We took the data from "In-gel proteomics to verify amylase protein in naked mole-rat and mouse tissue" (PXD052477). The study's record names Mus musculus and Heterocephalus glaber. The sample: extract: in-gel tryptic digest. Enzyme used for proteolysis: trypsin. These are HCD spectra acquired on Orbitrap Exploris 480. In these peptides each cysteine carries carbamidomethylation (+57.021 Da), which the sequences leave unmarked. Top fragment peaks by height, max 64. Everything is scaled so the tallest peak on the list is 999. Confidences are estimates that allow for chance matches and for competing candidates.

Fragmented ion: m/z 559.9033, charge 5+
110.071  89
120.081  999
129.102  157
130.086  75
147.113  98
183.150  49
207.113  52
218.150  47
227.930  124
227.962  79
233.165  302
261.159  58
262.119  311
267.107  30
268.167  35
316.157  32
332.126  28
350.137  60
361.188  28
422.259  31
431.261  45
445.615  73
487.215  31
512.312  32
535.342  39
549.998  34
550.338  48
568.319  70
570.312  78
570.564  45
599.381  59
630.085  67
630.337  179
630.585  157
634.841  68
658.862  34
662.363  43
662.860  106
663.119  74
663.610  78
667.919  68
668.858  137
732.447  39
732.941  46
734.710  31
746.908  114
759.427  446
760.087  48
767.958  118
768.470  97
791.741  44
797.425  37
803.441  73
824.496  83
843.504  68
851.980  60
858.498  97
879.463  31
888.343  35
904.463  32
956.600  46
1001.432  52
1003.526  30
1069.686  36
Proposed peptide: FLQEHGSDSFLAEHKLLGNIKNVAK (confidence 0.99)
Mods: none | Formula: C126H199N35O37 | Matched intensity: 48% | Bonds covered: 14 of 24 | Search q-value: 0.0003 | Protein match: peptidylprolyl isomerase (FKBP3, G5BUQ7) | Precursor neutral mass: 2794.480 Da
Fragment matches:
110.071  89 = H immonium
120.081  999 = F immonium
129.102  157 = y1-H2O
130.086  75 = y1-NH3
147.113  98 = y1
183.150  49 = none
207.113  52 = none
218.150  47 = y2
227.930  124 = none
227.962  79 = none
233.165  302 = a2
261.159  58 = b2
262.119  311 = none
267.107  30 = internal-EH
268.167  35 = none
316.157  32 = none
332.126  28 = internal-DSF-H2O
350.137  60 = internal-DSF
361.188  28 = none
422.259  31 = y8++
431.261  45 = y4
445.615  73 = y12+++
487.215  31 = none
512.312  32 = y14+++
535.342  39 = y10++
549.998  34 = y15+++
550.338  48 = none
568.319  70 = none
570.312  78 = none
570.564  45 = none
599.381  59 = y11++
630.085  67 = none
630.337  179 = none
630.585  157 = none
634.841  68 = none
658.862  34 = none
662.363  43 = none
662.860  106 = none
663.119  74 = none
663.610  78 = none
667.919  68 = y12++
668.858  137 = none
732.447  39 = y13++
732.941  46 = none
734.710  31 = none
746.908  114 = none
759.427  446 = none
760.087  48 = y21+++
767.958  118 = y14++
768.470  97 = none
791.741  44 = none
797.425  37 = none
803.441  73 = none
824.496  83 = y15++
843.504  68 = y8
851.980  60 = none
858.498  97 = none
879.463  31 = none
888.343  35 = none
904.463  32 = none
956.600  46 = y9
1001.432  52 = b9
1003.526  30 = none
1069.686  36 = y10